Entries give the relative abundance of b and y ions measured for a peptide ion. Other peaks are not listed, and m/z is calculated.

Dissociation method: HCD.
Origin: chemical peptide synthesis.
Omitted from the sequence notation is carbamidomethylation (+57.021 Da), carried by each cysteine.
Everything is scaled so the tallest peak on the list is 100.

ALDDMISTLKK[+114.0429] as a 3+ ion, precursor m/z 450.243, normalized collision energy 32
185.128 26 b2
261.156 15 y1
300.155 7 b3
389.251 48 y2
415.182 19 b4
502.335 29 y3
546.223 11 b5
603.382 28 y4
690.414 100 y5
803.499 24 y6
934.539 4 y7
1049.566 2 y8

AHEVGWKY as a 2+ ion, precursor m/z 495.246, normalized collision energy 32
182.081 22 y1
209.103 100 b2
310.176 37 y2
338.146 60 b3
404.709 1 b7^2+
437.214 16 b4
459.727 19 y7^2+
494.236 37 b5
496.255 5 y3
553.277 11 y4
680.315 31 b6
781.388 19 y6
808.410 2 b7

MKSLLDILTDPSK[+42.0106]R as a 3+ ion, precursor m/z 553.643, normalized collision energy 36
175.119 5 y1
260.143 3 b2
265.158 17 y4^2+
344.689 1 b6^2+
345.224 2 y2
347.175 2 b3
432.257 9 y3
460.259 2 b4
529.309 100 y4
573.343 4 b5
644.336 11 y5
688.370 14 b6
745.384 22 y6
801.454 13 b7
858.468 4 y7
914.538 1 b8

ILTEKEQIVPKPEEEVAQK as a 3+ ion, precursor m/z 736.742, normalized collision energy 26
147.113 15 y1
227.175 41 b2
275.171 10 y2
328.223 10 b3
346.208 13 y3
421.735 10 b7^2+
445.277 10 y4
457.266 5 b4
465.232 33 y8^2+
478.277 10 b8^2+
527.811 8 b9^2+
529.280 5 y9^2+
574.320 3 y5
577.806 72 y10^2+
585.361 5 b5
627.340 18 y11^2+
683.882 3 y12^2+
703.362 5 y6
714.403 8 b6
747.912 8 y13^2+
812.433 21 y14^2+
832.405 3 y7
842.462 26 b7
876.481 21 y15^2+
882.475 10 b15^2+
929.457 92 y8
932.009 8 b16^2+
941.002 18 y16^2+
955.546 38 b8
967.528 8 b17^2+
991.526 100 y17^2+
1031.557 5 b18^2+
1048.068 13 y18^2+
1054.614 54 b9
1057.552 5 y9
1154.605 69 y10
1253.674 5 y11

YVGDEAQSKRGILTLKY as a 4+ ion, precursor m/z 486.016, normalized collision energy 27
182.081 9 y1
263.139 9 b2
310.176 3 y2
459.945 2 y12^3+
502.959 6 y13^3+
541.302 4 y14^3+
560.309 100 y15^3+
587.328 2 b16^3+
589.866 3 y10^2+
593.332 22 y16^3+
653.896 3 y11^2+
689.414 4 y12^2+
753.936 3 y13^2+
839.960 3 y15^2+

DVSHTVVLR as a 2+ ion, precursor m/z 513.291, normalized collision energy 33
175.119 18 y1
215.103 19 b2
288.203 4 y2
302.135 4 b3
362.727 45 y6^2+
387.271 13 y3
406.243 53 y7^2+
439.194 7 b4
455.777 7 y8^2+
486.340 33 y4
540.241 7 b5
587.388 100 y5
639.310 4 b6
724.446 31 y6
738.378 5 b7
811.478 61 y7
851.462 1 b8

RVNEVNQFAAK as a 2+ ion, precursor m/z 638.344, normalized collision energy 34
147.113 38 y1
218.150 43 y2
256.177 2 b2
289.187 22 y3
299.669 11 b5^2+
356.690 17 b6^2+
370.220 4 b3
420.720 34 b7^2+
436.255 12 y4
494.254 10 b8^2+
499.262 33 b4
529.773 2 b9^2+
564.314 2 y5
598.331 44 b5
678.357 5 y6
712.374 39 b6
777.425 3 y7
840.432 100 b7
987.501 30 b8
1020.511 2 y9
1058.538 39 b9
1119.579 2 y10
1129.575 30 b10

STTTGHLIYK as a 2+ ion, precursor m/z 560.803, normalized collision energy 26
147.113 33 y1
189.087 41 b2
310.176 40 y2
416.240 15 y7^2+
423.260 20 y3
466.764 83 y8^2+
517.287 23 y9^2+
536.344 9 y4
585.263 13 b6
673.403 11 y5
698.347 18 b7
730.425 49 y6
811.431 36 b8
831.472 65 y7
932.520 100 y8
974.494 22 b9

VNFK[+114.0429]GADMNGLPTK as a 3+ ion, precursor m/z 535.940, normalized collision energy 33
147.113 21 y1
214.119 35 b2
248.160 10 y2
345.213 100 y3
361.187 5 b3
458.297 8 y4
515.319 28 y5
603.325 7 b4
623.316 5 y11^2+
629.362 18 y6
660.346 3 b5
679.830 3 b12^2+
696.851 6 y12^2+
760.402 8 y7
846.410 9 b7
875.429 5 y8
1003.488 19 y10

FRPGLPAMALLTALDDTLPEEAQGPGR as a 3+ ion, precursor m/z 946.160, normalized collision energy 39
165.100 2 y3^2+
175.119 25 y1
232.140 3 y2
286.171 4 b5^2+
304.177 7 b2
329.193 7 y3
334.698 3 b6^2+
370.216 4 b7^2+
386.215 18 y4
435.736 10 b8^2+
458.251 3 b4
470.728 6 y9^2+
471.255 27 b9^2+
514.273 10 y5
527.797 7 b10^2+
571.335 10 b5
585.310 28 y6
634.863 3 b12^2+
714.353 18 y7
739.425 11 b7
843.396 8 y8
870.465 14 b8
940.448 100 y9
948.489 3 y18^2+
1053.532 12 y10
1054.587 26 b10
1154.580 13 y11
1167.671 8 b11
1268.718 6 b12
1269.607 10 y12
1339.755 6 b13
1384.634 12 y13
1497.718 4 y14
1567.866 3 b15

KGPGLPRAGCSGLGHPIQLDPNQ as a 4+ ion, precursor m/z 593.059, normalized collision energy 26
147.076 15 y1
261.119 2 y2
358.172 6 y3
482.586 1 b15^3+
552.631 3 b17^3+
595.318 12 b18^3+
633.012 7 b19^3+
671.355 100 b20^3+
703.706 4 b21^3+
723.375 10 b15^2+
741.720 16 b22^3+
747.711 1 y22^3+
828.444 4 b17^2+
1006.528 3 b20^2+

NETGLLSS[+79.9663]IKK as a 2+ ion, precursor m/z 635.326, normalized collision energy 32
147.113 20 y1
244.093 100 b2
275.208 17 y2
345.140 23 b3
388.292 13 y3
402.162 15 b4
513.783 3 y9^2+
515.246 16 b5
555.290 5 y4
578.305 5 y10^2+
628.330 6 b6
642.322 14 y5
755.406 28 y6
868.490 11 y7
925.512 46 y8
1026.559 57 y9

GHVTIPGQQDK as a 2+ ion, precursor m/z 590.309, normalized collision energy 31
147.113 2 y1
195.088 83 b2
262.140 3 y2
294.156 40 b3
390.198 4 y3
395.204 18 b4
508.288 10 b5
518.257 3 y4
561.799 3 y10^2+
575.278 6 y5
672.331 100 y6
785.415 12 y7
886.463 36 y8
985.531 25 y9

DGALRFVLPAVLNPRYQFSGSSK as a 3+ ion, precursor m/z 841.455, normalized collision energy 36
147.113 81 y1
173.056 10 b2
234.145 100 y2
244.093 29 b3
321.177 33 y3
357.177 5 b4
378.198 38 y4
380.211 14 b7^2+
436.753 19 b8^2+
465.230 33 y5
485.279 38 b9^2+
513.278 19 b5
520.798 29 b10^2+
578.791 33 y10^2+
612.299 24 y6
635.812 14 y11^2+
660.346 10 b6
692.354 19 y12^2+
741.889 5 y13^2+
759.415 38 b7
810.473 14 b15^2+
825.934 33 y15^2+
872.499 90 b8
882.476 10 y16^2+
903.421 10 y8
956.034 29 b17^2+
1005.544 10 y18^2+
1029.568 14 b18^2+
1040.589 62 b10
1073.084 19 b19^2+
1101.595 29 b20^2+
1139.657 33 b11
1145.111 29 b21^2+
1156.575 29 y10
1188.627 19 b22^2+
1252.741 10 b12
1270.617 19 y11
1366.784 5 b13